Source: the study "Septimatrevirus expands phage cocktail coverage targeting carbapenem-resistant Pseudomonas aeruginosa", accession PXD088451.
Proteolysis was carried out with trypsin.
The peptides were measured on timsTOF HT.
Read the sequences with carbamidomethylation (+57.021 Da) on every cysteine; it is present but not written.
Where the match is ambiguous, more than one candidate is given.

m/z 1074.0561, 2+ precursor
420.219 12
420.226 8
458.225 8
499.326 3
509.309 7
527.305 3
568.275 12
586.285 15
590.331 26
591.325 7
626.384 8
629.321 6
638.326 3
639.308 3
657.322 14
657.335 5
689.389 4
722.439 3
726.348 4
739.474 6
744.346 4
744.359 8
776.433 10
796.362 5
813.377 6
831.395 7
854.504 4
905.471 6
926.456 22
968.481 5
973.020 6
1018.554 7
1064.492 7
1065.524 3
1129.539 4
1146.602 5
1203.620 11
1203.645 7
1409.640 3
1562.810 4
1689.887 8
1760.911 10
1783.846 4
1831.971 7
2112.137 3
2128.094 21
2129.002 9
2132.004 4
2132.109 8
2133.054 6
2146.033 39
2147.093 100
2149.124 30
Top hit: DSIAAQASSIGQLESVGLSWK, confident
Chemical formula: C93H151N25O33
Explained intensity: 57%
Bond coverage: 16 of 20
Residues whose order the peaks leave open: D1-S2, G17-L18, S19-K21
Fragment assignments:
2147.093	precursor
590.331	y5
926.456	b10-18
586.285	b6
657.322	b7
568.275	b6-18
776.433	y7
1760.911	y17
420.226	y3
1689.887	y16
458.225	b5
1018.554	y9
831.395	b9
1203.645	y11
1831.971	y18
813.377	b9-18
905.471	y8
973.020	y19(2+)
1146.602	y10
726.348	b8-18
1129.539	b12
744.346	b8
689.389	y6
639.308	b7-18
1065.524	precursor-17(2+)